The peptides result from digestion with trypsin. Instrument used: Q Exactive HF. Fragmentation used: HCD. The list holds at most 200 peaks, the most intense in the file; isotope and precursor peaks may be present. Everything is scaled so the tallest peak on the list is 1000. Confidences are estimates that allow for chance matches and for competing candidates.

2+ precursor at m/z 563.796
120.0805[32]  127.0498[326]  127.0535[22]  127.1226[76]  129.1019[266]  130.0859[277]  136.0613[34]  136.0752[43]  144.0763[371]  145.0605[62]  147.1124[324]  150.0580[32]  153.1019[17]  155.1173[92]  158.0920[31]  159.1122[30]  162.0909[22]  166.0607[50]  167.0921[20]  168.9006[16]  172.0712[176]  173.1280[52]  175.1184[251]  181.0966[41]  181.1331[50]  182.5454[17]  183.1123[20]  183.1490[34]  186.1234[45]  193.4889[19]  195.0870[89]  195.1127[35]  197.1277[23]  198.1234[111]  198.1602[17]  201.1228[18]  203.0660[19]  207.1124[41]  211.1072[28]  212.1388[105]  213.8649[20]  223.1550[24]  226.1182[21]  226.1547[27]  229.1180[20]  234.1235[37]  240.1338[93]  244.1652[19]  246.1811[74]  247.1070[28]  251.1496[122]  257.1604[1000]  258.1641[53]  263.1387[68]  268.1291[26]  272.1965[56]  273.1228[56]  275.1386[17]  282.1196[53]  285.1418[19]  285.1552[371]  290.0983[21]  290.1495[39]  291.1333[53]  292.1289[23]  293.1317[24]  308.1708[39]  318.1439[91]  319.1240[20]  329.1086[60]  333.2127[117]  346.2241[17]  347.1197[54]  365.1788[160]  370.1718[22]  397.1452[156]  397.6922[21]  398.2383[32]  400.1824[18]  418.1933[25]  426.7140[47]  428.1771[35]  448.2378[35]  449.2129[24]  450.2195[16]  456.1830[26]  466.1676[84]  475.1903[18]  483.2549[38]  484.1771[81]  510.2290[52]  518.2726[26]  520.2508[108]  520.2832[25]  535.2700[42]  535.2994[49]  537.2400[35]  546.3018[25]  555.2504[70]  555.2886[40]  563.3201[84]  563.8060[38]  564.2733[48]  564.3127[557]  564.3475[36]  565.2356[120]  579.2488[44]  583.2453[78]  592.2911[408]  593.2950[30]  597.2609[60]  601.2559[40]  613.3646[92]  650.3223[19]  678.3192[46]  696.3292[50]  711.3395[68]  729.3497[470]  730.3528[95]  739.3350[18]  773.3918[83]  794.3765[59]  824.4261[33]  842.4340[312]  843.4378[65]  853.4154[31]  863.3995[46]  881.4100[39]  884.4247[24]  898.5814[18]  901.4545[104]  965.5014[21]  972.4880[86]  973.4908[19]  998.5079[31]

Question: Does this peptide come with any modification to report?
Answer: Yes. The peptide carries the following: carbamidomethylation on the N-terminus.

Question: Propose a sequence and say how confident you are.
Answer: [+57.0215]-NIIHGSDSVK
Confidence: strong, 85%

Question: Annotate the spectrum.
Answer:
  147.1124 y1
  246.1811 y2
  333.2127 y3
  448.2378 y4
  535.2700 y5
  592.2911 y6
  729.3497 y7
  365.1788 y7++
  842.4340 y8
  172.0712 b1
  285.1552 b2
  398.2383 b3
  535.2994 b4
  794.3765 b7
  397.6922 b7++
  881.4100 b8
  129.1019 y1-H2O
  130.0859 y1-NH3
  711.3395 y7-H2O
  824.4261 y8-H2O
  268.1291 b2-NH3
  518.2726 b4-NH3
  863.3995 b8-H2O
  144.0763 a1
  257.1604 a2
  853.4154 a8
  127.0498 GS-H2O internal
  145.0605 GS internal
  167.0921 HG-CO internal
  195.0870 HG internal
  203.0660 SD internal
  223.1550 IH-CO internal
  251.1496 IH internal
  282.1196 HGS internal
  290.0983 SDS internal
  308.1708 IHG internal
  347.1197 GSDS internal
  397.1452 HGSD internal
  258.1641 a2 isotope
  593.2950 y6 isotope
  730.3528 y7 isotope
  843.4378 y8 isotope

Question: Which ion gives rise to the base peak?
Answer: Peak at m/z 257.1604, assigned a2: the first 2 residues (NI), charge 1+, minus CO.

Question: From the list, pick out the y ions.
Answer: y1, y2, y3, y4, y5, y6, y7 and y8.